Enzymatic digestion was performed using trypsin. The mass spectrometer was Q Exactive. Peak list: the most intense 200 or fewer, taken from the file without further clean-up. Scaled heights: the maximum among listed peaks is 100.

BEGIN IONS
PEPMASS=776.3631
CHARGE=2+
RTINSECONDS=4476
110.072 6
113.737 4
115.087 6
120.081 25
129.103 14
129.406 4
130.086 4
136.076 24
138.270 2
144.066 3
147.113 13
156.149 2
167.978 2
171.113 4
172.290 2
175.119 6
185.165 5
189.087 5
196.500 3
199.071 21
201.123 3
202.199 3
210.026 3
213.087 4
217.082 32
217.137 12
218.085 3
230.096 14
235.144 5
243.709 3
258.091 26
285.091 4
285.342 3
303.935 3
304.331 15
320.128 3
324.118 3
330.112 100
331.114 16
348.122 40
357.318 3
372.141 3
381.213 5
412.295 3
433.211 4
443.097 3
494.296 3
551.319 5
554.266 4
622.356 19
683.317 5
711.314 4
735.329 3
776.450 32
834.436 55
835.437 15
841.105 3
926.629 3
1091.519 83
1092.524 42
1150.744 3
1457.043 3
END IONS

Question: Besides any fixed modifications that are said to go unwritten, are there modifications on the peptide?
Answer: Affirmative: carbamidomethylation on C6.

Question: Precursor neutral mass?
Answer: Take the m/z, subtract 1.00728, multiply what remains by 2, and you get 1550.712 Da.

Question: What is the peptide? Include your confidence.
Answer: {"DTMIPC[+57.0215]PDAGLSFK": "99%"}

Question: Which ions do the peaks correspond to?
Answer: 330.112 b3-H2O, 1091.519 y10, 834.436 y8, 1092.524 y10 M+1, 348.122 b3, 217.082 b2, 258.091 int(PC[+57.0215]), 120.081 Imm-F, 199.071 b2-H2O, 622.356 y6, 331.114 b3-H2O M+1, 835.437 y8 M+1, 129.103 y1-H2O, 230.096 int(PC[+57.0215]-CO), 147.113 y1, 189.087 a2, 551.319 y5, 381.213 y3, 213.087 int(PD), 130.086 y1-NH3, 171.113 int(GL), 494.296 y4, 218.085 b2 M+1, 201.123 int(LS), 320.128 a3

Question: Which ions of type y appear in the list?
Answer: y1, y3, y4, y5, y6, y8 and y10.